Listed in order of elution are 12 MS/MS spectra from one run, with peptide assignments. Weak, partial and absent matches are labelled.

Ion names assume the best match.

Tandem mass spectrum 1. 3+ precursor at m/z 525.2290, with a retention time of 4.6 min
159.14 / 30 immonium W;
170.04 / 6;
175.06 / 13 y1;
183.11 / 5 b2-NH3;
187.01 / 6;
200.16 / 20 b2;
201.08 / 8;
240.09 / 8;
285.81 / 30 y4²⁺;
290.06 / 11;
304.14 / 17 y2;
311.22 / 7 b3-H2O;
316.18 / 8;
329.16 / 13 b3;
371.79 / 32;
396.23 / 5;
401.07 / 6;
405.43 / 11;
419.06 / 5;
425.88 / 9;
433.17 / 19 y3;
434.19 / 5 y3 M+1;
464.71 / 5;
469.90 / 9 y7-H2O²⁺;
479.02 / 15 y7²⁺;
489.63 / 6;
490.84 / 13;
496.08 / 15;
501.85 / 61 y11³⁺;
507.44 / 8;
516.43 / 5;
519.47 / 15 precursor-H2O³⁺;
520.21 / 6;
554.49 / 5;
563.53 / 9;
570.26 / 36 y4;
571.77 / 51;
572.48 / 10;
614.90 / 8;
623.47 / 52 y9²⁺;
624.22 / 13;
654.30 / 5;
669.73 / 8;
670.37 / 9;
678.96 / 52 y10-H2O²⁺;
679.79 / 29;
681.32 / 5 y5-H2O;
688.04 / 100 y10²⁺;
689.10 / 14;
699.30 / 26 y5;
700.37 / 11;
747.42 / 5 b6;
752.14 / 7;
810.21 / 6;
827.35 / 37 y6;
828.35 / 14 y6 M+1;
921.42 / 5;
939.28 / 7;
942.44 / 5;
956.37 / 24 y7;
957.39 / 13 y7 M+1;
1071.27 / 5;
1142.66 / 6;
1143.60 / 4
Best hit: AKECWEQEHEER
Match probability: 99%
Alternatives: nothing close
PTMs: none; Calculated mass: 1572.6627 Da; Order not fixed by the main ion series: C4-W5

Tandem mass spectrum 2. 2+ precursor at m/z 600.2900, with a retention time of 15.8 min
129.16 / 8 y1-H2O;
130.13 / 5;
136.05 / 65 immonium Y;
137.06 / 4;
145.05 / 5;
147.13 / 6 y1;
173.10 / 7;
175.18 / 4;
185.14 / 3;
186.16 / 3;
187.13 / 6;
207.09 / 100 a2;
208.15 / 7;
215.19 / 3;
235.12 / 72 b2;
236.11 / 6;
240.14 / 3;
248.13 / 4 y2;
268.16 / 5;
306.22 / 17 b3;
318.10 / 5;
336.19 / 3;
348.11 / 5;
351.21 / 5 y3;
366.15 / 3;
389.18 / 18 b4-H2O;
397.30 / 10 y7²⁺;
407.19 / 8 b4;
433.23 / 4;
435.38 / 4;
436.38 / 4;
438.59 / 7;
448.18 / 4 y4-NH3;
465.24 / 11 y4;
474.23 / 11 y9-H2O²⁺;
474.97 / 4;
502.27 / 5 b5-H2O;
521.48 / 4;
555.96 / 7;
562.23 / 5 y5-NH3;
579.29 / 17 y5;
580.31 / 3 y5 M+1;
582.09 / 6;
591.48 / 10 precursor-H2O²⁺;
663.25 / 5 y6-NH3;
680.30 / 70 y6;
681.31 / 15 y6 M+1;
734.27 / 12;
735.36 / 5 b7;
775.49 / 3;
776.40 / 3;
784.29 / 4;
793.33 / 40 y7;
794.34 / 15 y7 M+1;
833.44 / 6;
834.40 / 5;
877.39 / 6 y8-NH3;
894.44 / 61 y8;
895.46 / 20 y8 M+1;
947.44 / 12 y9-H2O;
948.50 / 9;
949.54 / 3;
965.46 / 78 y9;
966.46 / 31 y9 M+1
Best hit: AYATITNNCTK
Match probability: 99%
Alternatives: nothing close
PTMs: none; Calculated mass: 1198.5652 Da; Order not fixed by the main ion series: A1-Y2

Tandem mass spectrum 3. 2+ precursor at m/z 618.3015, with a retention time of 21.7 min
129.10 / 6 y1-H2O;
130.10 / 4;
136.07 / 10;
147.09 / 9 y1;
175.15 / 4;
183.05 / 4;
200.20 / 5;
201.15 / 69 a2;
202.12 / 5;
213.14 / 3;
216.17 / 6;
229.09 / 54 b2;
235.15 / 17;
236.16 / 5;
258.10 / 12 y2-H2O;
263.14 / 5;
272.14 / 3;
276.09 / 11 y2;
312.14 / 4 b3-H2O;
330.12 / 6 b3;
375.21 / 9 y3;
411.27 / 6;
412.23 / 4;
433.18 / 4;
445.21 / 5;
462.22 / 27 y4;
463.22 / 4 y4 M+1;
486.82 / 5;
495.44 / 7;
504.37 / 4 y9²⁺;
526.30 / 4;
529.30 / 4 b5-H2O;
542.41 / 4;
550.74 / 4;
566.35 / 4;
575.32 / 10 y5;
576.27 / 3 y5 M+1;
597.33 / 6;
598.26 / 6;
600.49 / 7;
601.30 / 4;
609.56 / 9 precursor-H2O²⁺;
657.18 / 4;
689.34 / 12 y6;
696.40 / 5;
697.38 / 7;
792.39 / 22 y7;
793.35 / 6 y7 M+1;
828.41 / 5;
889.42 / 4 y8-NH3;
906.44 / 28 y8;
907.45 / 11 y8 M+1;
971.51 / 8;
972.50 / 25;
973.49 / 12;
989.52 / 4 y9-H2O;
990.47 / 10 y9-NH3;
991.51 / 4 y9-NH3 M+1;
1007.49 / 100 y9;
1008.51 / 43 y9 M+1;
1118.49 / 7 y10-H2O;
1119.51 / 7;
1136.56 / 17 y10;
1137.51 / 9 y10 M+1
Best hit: VETNCNLSVEK
Match probability: 99%
Alternatives: nothing close
PTMs: none; Calculated mass: 1234.5864 Da; Order not fixed by the main ion series: none

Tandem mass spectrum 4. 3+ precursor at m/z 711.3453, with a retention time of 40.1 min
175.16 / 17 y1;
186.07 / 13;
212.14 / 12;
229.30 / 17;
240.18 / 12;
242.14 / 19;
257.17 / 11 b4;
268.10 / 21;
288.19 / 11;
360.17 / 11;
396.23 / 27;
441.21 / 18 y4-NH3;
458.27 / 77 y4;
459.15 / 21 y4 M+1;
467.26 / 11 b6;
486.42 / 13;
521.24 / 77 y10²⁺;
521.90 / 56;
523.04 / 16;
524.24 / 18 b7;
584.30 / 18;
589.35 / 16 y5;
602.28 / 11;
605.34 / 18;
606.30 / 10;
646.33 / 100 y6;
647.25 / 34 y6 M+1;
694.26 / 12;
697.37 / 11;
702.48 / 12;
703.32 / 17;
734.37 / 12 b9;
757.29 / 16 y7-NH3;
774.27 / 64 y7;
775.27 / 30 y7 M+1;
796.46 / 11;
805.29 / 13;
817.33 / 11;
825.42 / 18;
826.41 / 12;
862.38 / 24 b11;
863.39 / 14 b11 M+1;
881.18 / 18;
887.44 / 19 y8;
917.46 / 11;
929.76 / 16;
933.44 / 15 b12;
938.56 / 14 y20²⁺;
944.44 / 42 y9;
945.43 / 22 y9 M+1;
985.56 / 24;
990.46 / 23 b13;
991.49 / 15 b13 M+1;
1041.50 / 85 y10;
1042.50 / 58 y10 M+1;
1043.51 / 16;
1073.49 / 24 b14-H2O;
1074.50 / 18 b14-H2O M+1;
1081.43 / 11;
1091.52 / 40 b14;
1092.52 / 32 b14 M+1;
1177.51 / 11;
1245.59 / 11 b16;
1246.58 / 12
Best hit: GAAGPP(ox)GPP(ox)GAAGTPGLQGMPGER
Match probability: 50%
Alternatives: GAAGP(ox)P(ox)GPPGAAGTPGLQGMPGER (15%); none of these (35%)
The doubt is over which residue is modified.

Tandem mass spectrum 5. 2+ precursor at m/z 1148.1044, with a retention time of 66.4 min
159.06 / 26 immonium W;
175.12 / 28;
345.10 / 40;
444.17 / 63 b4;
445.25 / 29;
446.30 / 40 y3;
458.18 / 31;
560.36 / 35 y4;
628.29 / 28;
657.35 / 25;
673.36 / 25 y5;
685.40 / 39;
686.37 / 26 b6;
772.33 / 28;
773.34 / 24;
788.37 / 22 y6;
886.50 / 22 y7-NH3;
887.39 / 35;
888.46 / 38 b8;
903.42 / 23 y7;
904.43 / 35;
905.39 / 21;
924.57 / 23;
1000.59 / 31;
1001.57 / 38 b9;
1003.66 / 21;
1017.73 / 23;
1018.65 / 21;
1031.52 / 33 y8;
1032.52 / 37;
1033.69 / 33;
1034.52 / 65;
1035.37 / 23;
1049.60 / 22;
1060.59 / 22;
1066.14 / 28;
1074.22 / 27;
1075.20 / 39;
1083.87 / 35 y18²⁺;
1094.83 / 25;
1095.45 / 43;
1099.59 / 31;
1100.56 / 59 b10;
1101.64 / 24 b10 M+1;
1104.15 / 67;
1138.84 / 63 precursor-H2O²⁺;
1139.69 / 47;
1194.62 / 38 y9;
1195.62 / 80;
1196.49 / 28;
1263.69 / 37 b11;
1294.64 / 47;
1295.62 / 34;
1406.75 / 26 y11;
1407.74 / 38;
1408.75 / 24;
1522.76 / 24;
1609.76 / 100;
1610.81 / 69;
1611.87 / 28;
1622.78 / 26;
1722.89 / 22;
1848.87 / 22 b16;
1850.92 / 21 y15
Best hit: KVTDQ(deam)ISDIVYKDDLNWLK selected as M+1
Match probability: 50%
Alternatives: KVTDQISDIVYKDDLN(deam)WLK selected as M+1 (30%); KVTDQISDIVYKDDLNWLK selected as M+2 (5%)
The extra dalton could be deamidation or an isotope peak.

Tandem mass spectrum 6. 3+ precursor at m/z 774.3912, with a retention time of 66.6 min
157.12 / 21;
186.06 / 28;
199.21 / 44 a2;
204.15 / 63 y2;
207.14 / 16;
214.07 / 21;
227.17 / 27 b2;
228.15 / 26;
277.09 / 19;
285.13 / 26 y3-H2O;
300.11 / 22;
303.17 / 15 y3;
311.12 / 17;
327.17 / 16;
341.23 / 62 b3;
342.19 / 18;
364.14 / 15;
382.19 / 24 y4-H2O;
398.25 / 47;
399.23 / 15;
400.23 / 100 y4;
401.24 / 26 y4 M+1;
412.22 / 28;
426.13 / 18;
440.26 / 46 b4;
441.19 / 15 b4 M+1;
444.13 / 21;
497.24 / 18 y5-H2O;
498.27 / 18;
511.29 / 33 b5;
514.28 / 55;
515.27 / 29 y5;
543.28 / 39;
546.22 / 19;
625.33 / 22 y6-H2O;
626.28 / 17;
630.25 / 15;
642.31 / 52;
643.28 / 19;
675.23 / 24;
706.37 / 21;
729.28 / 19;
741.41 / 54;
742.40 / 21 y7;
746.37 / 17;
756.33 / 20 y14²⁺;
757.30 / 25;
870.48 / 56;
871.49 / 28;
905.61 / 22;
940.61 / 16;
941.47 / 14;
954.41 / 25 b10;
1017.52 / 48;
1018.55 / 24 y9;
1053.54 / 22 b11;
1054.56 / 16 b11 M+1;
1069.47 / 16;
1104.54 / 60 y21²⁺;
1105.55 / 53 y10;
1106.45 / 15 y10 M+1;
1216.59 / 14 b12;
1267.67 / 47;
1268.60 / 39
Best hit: IINVAPSDSGVYSFEVQN(deam)PVGK
Match probability: 35%
Alternatives: IINVAPSDSGVYSFEVQ(deam)NPVGK (25%); IINVAPSDSGVYSFEVQNPVGK selected as M+1 (10%); none of these (30%)

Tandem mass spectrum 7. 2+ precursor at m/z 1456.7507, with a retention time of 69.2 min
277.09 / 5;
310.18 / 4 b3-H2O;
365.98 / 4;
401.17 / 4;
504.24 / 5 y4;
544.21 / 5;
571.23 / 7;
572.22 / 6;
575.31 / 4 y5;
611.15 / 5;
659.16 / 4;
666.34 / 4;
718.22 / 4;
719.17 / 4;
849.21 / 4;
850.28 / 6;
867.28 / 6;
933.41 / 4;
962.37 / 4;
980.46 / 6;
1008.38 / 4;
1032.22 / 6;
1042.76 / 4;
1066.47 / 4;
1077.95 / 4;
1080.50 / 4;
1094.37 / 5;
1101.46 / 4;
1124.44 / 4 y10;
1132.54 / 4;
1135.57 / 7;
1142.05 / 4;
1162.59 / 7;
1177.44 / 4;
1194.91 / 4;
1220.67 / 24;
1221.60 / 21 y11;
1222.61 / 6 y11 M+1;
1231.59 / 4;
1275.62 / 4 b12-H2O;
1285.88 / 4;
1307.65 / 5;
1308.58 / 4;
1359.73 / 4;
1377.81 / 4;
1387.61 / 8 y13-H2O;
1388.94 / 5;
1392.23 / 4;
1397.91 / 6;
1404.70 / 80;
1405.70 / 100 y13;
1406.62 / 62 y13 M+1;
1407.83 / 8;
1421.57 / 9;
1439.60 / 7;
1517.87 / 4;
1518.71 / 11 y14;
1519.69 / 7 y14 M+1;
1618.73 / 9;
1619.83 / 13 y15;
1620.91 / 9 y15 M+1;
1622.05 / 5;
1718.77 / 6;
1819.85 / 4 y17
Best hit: ITISTDAFEDTVTIPSPPTN(deam)VHASEIR
Match probability: 85%
Alternatives: none of these (15%)
PTMs: deamidation on N20; Calculated mass: 2911.4451 Da; Order not fixed by the main ion series: I1-D10, T11-V12, P15-S16, P18-H22, S24-R27

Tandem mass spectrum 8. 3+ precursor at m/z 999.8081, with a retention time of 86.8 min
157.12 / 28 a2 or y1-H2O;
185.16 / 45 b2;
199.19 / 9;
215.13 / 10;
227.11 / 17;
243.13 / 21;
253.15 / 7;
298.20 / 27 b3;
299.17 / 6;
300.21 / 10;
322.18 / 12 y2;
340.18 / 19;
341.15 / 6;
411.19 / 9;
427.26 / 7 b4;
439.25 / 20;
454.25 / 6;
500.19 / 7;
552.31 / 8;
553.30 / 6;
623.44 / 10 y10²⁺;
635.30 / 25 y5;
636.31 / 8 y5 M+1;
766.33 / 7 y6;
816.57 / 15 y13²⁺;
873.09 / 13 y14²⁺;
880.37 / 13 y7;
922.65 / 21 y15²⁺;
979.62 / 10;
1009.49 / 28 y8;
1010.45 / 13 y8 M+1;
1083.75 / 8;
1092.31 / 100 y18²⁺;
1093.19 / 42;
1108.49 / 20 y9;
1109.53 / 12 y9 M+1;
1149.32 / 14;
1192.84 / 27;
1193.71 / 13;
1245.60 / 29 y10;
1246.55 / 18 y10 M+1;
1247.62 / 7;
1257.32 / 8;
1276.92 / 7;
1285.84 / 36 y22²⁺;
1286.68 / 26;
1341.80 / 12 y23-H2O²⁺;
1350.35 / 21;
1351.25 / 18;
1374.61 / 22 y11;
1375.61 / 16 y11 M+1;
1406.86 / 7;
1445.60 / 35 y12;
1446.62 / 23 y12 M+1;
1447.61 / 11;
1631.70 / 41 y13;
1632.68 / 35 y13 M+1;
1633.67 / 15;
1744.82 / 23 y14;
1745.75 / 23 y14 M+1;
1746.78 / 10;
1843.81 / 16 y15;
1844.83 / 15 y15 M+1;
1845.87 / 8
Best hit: ALLEGESN(deam)PEIVIWAEHVENMPSEFR
Match probability: 50%
Alternatives: ALLEGESNPEIVIWAEHVENMPSEFR selected as M+1 (15%); none of these (35%)
The extra dalton could be deamidation or an isotope peak.

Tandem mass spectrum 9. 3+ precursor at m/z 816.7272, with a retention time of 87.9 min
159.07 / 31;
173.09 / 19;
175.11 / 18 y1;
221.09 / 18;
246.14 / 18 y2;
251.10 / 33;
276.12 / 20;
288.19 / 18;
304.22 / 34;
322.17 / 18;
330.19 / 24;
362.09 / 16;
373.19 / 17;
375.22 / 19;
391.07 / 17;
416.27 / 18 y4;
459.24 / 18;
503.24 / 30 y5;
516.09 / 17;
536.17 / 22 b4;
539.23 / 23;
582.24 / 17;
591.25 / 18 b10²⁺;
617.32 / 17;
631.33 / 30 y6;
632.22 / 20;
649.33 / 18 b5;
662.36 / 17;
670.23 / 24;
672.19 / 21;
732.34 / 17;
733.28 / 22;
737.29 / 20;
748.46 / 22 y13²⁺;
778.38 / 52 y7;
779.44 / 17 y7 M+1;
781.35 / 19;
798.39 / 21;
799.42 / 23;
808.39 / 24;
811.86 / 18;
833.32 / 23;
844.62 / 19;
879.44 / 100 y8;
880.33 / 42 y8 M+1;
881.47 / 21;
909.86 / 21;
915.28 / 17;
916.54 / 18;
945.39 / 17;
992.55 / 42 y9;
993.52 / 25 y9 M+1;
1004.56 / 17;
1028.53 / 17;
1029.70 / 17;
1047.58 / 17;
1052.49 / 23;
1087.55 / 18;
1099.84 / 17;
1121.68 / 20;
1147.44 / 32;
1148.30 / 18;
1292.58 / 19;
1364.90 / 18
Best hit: EDYQIESSIDFQITFQSGIAR selected as M+1
Match probability: 85%
Alternatives: EDYQIESSIDFQ(deam)ITFQSGIAR (10%)
The extra dalton could be deamidation or an isotope peak.
PTMs: none; Calculated mass: 2446.1652 Da; Order not fixed by the main ion series: E1-Q4, E6-S8, I9-D10, F11-Q12, G18-I19

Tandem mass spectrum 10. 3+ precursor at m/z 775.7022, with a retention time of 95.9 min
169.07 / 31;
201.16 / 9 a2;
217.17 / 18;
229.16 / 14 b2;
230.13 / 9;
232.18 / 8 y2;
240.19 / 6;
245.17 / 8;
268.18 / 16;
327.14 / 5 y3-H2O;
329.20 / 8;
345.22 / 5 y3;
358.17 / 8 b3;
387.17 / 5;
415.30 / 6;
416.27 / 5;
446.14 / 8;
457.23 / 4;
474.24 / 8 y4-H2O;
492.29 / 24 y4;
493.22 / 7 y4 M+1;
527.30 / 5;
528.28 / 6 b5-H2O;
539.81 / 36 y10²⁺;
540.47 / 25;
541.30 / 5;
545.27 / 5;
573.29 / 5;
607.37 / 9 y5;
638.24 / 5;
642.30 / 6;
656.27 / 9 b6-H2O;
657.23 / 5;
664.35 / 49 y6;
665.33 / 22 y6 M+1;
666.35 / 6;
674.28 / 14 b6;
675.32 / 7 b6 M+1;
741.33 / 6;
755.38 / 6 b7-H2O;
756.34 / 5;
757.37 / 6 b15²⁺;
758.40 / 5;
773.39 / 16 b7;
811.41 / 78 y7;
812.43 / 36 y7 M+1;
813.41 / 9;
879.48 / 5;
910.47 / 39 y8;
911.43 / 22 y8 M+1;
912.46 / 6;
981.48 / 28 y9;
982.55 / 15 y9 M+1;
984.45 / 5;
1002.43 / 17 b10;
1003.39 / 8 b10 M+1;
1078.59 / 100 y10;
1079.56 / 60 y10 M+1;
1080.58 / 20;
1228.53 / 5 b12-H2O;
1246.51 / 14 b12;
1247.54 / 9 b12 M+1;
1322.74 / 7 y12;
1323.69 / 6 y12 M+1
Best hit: VEESTQVGGDPFPAVFGDFLGR selected as M+1
Match probability: 75%
Alternatives: none of these (25%)

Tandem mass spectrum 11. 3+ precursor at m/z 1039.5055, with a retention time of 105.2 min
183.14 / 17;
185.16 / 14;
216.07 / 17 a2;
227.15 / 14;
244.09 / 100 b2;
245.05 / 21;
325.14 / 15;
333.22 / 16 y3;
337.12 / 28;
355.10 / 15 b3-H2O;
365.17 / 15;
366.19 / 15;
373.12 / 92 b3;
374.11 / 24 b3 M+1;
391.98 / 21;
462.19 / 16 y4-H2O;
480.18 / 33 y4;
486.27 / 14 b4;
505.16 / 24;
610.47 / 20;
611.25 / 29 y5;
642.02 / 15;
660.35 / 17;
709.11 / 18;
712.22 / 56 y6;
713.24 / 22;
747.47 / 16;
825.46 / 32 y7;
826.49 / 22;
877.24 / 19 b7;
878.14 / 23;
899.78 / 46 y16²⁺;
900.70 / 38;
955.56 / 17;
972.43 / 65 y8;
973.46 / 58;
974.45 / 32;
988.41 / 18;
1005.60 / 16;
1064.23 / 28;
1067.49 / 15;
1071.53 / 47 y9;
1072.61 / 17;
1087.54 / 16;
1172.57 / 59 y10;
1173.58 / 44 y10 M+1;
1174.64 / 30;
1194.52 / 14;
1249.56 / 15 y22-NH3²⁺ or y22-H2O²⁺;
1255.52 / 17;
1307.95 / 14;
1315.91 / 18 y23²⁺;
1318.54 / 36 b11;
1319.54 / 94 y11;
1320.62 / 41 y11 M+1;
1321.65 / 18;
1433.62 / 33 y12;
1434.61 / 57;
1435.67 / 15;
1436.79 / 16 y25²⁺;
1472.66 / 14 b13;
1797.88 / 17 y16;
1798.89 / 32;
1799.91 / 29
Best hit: NEEIDEM(ox)IKEAPGPINFTVFLTMFGEK selected as M+1
Match probability: 60%
Alternatives: NEEIDEM(ox)IKEAPGPIN(deam)FTVFLTMFGEK (25%)
The extra dalton could be deamidation or an isotope peak.

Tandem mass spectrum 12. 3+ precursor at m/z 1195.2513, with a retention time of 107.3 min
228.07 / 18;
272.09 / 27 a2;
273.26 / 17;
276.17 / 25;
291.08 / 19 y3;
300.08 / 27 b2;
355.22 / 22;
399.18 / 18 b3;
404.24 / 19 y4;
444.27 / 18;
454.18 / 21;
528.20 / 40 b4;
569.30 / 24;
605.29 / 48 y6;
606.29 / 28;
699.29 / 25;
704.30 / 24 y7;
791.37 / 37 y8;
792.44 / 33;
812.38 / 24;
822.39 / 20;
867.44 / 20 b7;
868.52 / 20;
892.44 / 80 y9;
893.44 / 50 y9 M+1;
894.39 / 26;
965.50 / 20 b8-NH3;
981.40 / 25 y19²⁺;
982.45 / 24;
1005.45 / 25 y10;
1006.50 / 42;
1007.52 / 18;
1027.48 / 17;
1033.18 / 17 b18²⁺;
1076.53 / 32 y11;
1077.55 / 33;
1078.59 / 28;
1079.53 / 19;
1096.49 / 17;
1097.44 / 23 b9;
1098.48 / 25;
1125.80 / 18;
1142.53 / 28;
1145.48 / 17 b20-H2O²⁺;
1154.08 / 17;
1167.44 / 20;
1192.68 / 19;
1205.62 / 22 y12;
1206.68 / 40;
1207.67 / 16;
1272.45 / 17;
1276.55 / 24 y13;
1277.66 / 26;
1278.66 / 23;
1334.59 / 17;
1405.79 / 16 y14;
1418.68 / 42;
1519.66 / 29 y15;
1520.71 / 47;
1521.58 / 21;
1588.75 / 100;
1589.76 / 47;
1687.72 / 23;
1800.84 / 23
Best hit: WLVEPQ(deam)IDDPNSNLEEAINEAEAITSVNSLGSK
Match probability: 35%
Alternatives: WLVEPQIDDPNSNLEEAINEAEAITSVNSLGSK selected as M+1 (25%); WLVEPQIDDPNSNLEEAIN(deam)EAEAITSVNSLGSK (20%); WLVEPQIDDPNSN(deam)LEEAINEAEAITSVNSLGSK (5%); none of these (15%)

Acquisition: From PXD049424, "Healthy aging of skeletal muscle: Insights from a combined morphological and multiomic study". This one is from Homo sapiens. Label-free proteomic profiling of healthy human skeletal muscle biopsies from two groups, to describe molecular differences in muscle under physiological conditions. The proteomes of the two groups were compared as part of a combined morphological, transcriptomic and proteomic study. Digestion was done with trypsin. The instrument was Orbitrap Fusion Lumos, and the fragmentation method was HCD. Fragments were measured at unit resolution, so match them within 0.5 m/z.